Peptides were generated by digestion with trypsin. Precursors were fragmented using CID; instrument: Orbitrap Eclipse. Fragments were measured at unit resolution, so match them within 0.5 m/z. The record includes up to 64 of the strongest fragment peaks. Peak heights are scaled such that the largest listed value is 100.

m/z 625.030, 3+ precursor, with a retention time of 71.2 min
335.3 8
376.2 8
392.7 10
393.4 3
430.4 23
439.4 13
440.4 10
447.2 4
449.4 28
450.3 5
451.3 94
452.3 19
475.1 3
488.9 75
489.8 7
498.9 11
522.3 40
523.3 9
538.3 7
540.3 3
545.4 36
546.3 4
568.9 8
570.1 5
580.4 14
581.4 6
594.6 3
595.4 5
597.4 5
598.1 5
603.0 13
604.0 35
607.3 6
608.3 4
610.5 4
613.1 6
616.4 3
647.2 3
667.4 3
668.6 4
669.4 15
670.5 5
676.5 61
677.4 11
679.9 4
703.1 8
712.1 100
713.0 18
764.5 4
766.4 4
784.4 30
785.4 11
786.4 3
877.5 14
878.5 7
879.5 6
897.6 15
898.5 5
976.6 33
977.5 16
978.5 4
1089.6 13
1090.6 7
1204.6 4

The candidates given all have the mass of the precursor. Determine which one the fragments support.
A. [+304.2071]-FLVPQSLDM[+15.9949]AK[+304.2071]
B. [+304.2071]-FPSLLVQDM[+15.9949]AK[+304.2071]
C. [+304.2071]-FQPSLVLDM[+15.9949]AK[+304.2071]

(C)
Series b and y, matched ions: 12 for A, 9 for B and 17 for C.

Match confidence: secure
Labelled peaks:
y3^2: 335.3
y4^2: 392.7
b5-18^2: 430.4
b5^2: 439.4
y5^2: 449.4
y1: 451.3
b6^2: 488.9
y6^2: 498.9
y2: 522.3
y2+i: 523.3
b7^2: 545.4
b2: 580.4
b2+i: 581.4
b8^2: 603.0
b9-18^2: 667.4
y3: 669.4
y3+i: 670.5
b9^2: 676.5
b10^2: 712.1
b4: 764.5
y4-18: 766.4
y4: 784.4
y4+i: 785.4
b5: 877.5
b5+i: 878.5
y5: 897.6
y5+i: 898.5
b6: 976.6
b6+i: 977.5
b7: 1089.6
b7+i: 1090.6
b8: 1204.6